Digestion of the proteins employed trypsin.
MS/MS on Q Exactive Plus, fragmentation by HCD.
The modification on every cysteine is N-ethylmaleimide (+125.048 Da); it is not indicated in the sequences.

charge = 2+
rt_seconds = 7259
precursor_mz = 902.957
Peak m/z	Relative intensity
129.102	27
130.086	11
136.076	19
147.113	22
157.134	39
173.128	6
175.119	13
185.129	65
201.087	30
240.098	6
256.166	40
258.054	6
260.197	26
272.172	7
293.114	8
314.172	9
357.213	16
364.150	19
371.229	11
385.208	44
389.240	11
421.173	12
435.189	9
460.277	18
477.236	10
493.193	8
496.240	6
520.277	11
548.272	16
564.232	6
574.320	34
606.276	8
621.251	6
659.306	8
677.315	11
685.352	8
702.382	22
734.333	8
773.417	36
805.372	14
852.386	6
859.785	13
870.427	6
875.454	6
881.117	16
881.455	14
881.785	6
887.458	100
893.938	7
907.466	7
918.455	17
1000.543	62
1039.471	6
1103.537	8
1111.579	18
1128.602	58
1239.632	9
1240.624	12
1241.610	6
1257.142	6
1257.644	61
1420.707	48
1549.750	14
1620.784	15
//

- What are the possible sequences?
  ALAEYEQLNAQNAELK (prob. 99%)

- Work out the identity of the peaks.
  147.11 y1, 260.20 y2, 389.24 y3, 460.28 y4, 574.32 y5, 702.38 y6, 773.42 y7, 887.46 y8, 1000.54 y9, 1128.60 y10, 1257.64 y11, 1420.71 y12, 1549.75 y13, 1620.78 y14, 185.13 b2, 256.17 b3, 385.21 b4, 548.27 b5, 677.32 b6, 805.37 b7, 918.46 b8, 1103.54 b10, 129.10 y1-H2O, 130.09 y1-NH3, 371.23 y3-H2O, 685.35 y6-NH3, 870.43 y8-NH3, 1111.58 y10-NH3, 1239.63 y11-H2O, 1240.62 y11-NH3, 659.31 b6-H2O, 157.13 a2, 357.21 a4, 520.28 a5, 201.09 internal-AE, 293.11 internal-EY, 314.17 internal-LAE, 364.15 internal-AEY, 421.17 internal-YEQ, 477.24 internal-LAEY, 493.19 internal-AEYE, 136.08 imm(Y)

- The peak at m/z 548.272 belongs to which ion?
  m/z 548.272 is labelled b5, which refers to the first 5 residues (ALAEY), charge 1+.

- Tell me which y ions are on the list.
  y1, y2, y3, y4, y5, y6, y7, y8, y9, y10, y11, y12, y13 and y14.